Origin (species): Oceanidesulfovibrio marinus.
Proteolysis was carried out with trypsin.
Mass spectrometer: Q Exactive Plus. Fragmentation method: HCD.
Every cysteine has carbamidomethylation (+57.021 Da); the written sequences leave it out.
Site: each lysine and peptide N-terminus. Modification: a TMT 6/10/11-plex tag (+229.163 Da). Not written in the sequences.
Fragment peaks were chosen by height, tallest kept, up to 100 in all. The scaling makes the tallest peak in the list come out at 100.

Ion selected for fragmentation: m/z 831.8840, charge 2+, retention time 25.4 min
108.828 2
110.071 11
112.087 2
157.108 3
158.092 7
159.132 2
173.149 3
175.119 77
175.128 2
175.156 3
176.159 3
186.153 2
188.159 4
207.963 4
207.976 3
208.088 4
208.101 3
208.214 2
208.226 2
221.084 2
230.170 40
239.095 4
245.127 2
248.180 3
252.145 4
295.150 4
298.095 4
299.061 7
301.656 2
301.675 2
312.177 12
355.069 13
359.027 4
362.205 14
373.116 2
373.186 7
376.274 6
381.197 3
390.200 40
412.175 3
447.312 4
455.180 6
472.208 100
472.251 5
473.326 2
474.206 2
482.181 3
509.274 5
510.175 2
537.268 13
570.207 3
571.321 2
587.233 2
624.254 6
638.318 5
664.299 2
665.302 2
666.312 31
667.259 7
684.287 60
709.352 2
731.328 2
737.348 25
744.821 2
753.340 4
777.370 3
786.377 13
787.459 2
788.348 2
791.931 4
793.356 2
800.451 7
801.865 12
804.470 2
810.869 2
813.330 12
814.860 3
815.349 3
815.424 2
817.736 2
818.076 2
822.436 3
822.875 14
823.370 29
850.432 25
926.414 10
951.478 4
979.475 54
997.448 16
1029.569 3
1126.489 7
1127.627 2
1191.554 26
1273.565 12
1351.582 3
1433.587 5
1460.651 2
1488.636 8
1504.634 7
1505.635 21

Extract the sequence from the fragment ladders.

Precursor m/z 831.8840, charge 2+, neutral mass 1661.753 Da.

From a start of water plus a proton (19.018), the y ions read from the C-terminal end:
y1 175.119: +156.101 = R
y2 312.177: +137.058 = H
y3 472.208: +160.031 = C(+57.02)
y4 587.233: +115.025 = D
y5 684.287: +97.054 = P
y6 813.330: +129.043 = E
y7 926.414: +113.084 = L/I
y8 997.448: +71.034 = A
y9 1126.489: +129.041 = E
y10 1273.565: +147.076 = F
Intact peptide (MH+) less the final y ion: 389.20 = C(+57.02) with the terminal +229.16

b series, N-terminal end first, starting from the mass of a proton (1.007):
b1 390.200: +389.193 = C(+57.02) with the terminal +229.16
b2 537.268: +147.068 = F
b3 666.312: +129.044 = E
b4 737.348: +71.036 = A
b5 850.432: +113.084 = L/I
b6 979.475: +129.043 = E
b8 1191.554: +212.079 = a gap that may be D + P (this step gives no order)
b9 1351.582: +160.028 = C(+57.02)
b10 1488.636: +137.054 = H
Interval from the last b ion to the full peptide (MH+ less H2O): 156.11 = R

The matched peptide is CFEALEPDCHR, calculated mass 1661.749 Da. The mass differences alone cannot distinguish L from I.

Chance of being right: 99%
Marked peaks: 110.071 = H immonium, 112.087 = R-NH3 immonium, 157.108 = y1-H2O, 158.092 = y1-NH3, 175.119 = y1, 230.170 = whole tag, 295.150 = y2-NH3, 298.095 = internal CH, 312.177 = y2, 362.205 = a1, 373.116 = internal PDC, 390.200 = b1, 455.180 = y3-NH3, 472.208 = y3, 509.274 = a2, 510.175 = internal PDCH, 537.268 = b2, 570.207 = y4-NH3, 587.233 = y4, 638.318 = a3, 666.312 = b3, 667.259 = y5-NH3, 684.287 = y5, 709.352 = a4, 737.348 = b4, 744.821 = b10^2, 813.330 = y6, 822.436 = a5, 822.875 = p-H2O^2, 823.370 = p-NH3^2, 850.432 = b5, 926.414 = y7, 951.478 = a6, 979.475 = b6, 997.448 = y8, 1126.489 = y9, 1191.554 = b8, 1273.565 = y10, 1351.582 = b9, 1460.651 = a10, 1488.636 = b10